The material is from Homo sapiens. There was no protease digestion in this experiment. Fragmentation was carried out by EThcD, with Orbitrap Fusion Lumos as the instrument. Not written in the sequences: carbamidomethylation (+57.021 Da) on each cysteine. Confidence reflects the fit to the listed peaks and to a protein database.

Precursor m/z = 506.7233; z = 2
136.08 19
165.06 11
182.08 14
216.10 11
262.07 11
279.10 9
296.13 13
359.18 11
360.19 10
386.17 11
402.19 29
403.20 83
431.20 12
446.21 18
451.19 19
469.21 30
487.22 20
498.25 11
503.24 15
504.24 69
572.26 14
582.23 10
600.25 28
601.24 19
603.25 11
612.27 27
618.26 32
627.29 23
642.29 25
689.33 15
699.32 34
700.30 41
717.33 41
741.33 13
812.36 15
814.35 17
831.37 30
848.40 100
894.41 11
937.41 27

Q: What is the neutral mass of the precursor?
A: 1011.432 Da, calculated as (m/z − 1.00728) × 2.

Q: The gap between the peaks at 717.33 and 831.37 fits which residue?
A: Observed 114.04, residue mass 114.04, matched to asparagine (N).

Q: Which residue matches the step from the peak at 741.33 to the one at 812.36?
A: The spacing comes out at 71.03. That corresponds to alanine (A), residue mass 71.04.

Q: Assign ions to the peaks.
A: y1 +Y (182.08); y2 +N (296.13); y5 +TMV (627.29); y6 +N (741.33); y7 +A (812.36); b4 (386.17); b5 +T (487.22); b6 +M (618.26); b7 +V (717.33); b8 +N (831.37); c4 (403.20); c5 +T (504.24); c8 +MVN (848.40); y2-NH3 (279.10); z5+H (612.27); b5-H2O (469.21); b6-H2O (600.25); b7-H2O (699.32); b7-NH3 (700.30); b8-NH3 (814.35); c4-H (402.19); c5-H (503.24); a7 (689.33); int(NT) (216.10); int(NTMV) (446.21); imm Y (136.08)

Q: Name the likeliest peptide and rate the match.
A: EAANTMVNY
ID confidence: very strong
Other possibilities: none close

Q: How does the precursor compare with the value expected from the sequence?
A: The calculated value is m/z 506.7238, and the resulting error is -1.1 ppm.

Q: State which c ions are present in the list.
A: c4, c5 and c8.

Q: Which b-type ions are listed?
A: b4, b5, b6, b7 and b8.